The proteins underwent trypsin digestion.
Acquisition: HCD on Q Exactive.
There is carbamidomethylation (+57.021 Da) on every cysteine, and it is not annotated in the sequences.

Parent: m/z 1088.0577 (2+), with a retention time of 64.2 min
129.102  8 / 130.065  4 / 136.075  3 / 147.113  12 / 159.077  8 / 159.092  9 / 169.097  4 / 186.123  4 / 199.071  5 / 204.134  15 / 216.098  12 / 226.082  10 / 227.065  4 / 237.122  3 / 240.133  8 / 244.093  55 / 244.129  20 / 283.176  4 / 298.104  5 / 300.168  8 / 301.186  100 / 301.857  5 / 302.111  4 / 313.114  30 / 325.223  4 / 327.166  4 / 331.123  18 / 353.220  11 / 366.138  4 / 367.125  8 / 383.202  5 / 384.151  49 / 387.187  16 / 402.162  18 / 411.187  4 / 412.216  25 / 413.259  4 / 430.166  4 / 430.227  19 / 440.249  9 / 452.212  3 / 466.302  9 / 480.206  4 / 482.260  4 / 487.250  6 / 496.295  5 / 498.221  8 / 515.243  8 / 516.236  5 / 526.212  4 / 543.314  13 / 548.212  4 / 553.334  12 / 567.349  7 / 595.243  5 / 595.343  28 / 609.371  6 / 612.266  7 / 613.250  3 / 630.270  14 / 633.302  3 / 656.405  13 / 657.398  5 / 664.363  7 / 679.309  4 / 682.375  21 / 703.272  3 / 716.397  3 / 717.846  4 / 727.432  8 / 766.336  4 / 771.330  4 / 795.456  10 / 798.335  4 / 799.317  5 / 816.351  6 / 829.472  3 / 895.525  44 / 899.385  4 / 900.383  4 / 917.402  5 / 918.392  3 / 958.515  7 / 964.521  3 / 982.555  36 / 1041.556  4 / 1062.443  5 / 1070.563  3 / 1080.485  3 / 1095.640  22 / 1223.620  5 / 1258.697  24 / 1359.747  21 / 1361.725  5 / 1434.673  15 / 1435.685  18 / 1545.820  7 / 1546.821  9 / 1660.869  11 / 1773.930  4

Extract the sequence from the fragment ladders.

Neutral precursor mass: 2174.101 Da, from m/z 1088.0577 at charge 2+.

Starting from water plus a proton (19.018), the y series reads from the C-terminus:
y1 147.113: +128.095 = K
y2 204.134: +57.021 = G
y3 301.186: +97.052 = P
y4 430.227: +129.041 = E
y5 543.314: +113.087 = L/I
y6 656.405: +113.091 = L/I
y7 727.432: +71.027 = A
y9 895.525: +168.093 = a gap (could be A + P, in either order)
y10 982.555: +87.030 = S
y11 1095.640: +113.085 = L/I
y12 1258.697: +163.057 = Y
y13 1359.747: +101.050 = T
y14 1545.820: +186.073 = W
y16 1773.930: +228.110 = a gap (could be D + L/I, or E + V, or M + P, in either order)
Last y -> MH+ (whole peptide): 401.18 = a gap that this step does not resolve

b ladder (N-terminus first), start = proton (1.007):
b2 244.093: +243.086 = a gap (could be D + Q, or E + N, or G + W, in either order)
b3 331.123: +87.030 = S
b4 402.162: +71.039 = A
b5 515.243: +113.081 = L/I
b6 630.270: +115.027 = D
b7 816.351: +186.081 = W
b8 917.402: +101.051 = T

So far the sequence reads [243.086]SALDWTYLS[168.093]ALLEPGK, with masses in place of the unread parts. L is written for L/I.

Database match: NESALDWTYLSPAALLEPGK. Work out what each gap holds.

243.086 = NE (calculated 243.086)
168.093 = PA (calculated 168.090)
The whole peptide comes to 2174.090 Da, against 2174.101 measured.

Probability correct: 99%
Explained peaks:
129.102,y1-H2O
136.075,imm(Y)
147.113,y1
159.077,internal-SA
159.092,imm(W)
169.097,internal-PA
186.123,y2-H2O
204.134,y2
216.098,a2
226.082,b2-H2O
227.065,b2-NH3
240.133,internal-PAA
244.093,b2
283.176,y3-H2O
301.186,y3
302.111,internal-DW
313.114,b3-H2O
327.166,internal-SPAA
331.123,b3
353.220,internal-PAAL
384.151,b4-H2O
387.187,internal-SALD
402.162,b4
412.216,y4-H2O
430.227,y4
466.302,internal-PAALL
487.250,a5
498.221,b5-NH3
515.243,b5
543.314,y5
595.343,internal-PAALLE
612.266,b6-H2O
613.250,b6-NH3
630.270,b6
656.405,y6
727.432,y7
798.335,b7-H2O
799.317,b7-NH3
816.351,b7
895.525,y9
899.385,b8-H2O
900.383,b8-NH3
917.402,b8
982.555,y10
1062.443,b9-H2O
1095.640,y11
1258.697,y12
1359.747,y13
1545.820,y14
1546.821,y14 M+1
1660.869,y15
1773.930,y16